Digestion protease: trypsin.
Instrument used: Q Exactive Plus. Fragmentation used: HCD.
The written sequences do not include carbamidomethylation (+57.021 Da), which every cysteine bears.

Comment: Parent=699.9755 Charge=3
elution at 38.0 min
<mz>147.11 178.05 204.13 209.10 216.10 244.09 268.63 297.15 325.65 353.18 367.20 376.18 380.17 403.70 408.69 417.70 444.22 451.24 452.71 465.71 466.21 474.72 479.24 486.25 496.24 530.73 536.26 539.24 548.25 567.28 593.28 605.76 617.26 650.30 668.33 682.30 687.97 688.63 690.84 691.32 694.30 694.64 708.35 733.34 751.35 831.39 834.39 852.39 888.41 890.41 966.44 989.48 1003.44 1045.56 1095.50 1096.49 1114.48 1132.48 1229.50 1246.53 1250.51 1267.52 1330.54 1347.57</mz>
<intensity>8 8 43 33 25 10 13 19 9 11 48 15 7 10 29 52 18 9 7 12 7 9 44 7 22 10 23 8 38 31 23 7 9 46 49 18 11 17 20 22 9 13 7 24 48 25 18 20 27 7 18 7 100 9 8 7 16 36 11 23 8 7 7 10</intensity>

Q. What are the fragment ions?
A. y9 1003.44 | b11-18^2 417.70 | y6 668.33 | b10 751.35 | y3 367.20 | b9 650.30 | b6 479.24 | y2 204.13 | b13^2 548.25 | y10 1132.48 | b2 209.10 | y5 567.28 | y8 888.41 | y7 831.39 | int(TN) 216.10 | b10-18 733.34 | b8 593.28 | b7 536.26 | y11 1246.53 | y4 496.24 | b11 852.39 | b8^2 297.15 | b12 966.44 | b11-18 834.39 | y10-18 1114.48 | b10^2 376.18 | b7^2 268.63 | y11-17 1229.50 | y12 1347.57 | int(NE) 244.09 | b9^2 325.65 | b12-18^2 474.72 | parent-17^3 694.30 | a6 451.24 | b13-18^2 539.24 | y1 147.11 | b15-17 1250.51 | b13 1095.50 | b14^2 605.76 | y12-17 1330.54 | b5 380.17 | b15 1267.52

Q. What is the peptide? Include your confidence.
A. HAGGGVGGGTTNEN[Deamidated]GYTAEYGK (99%)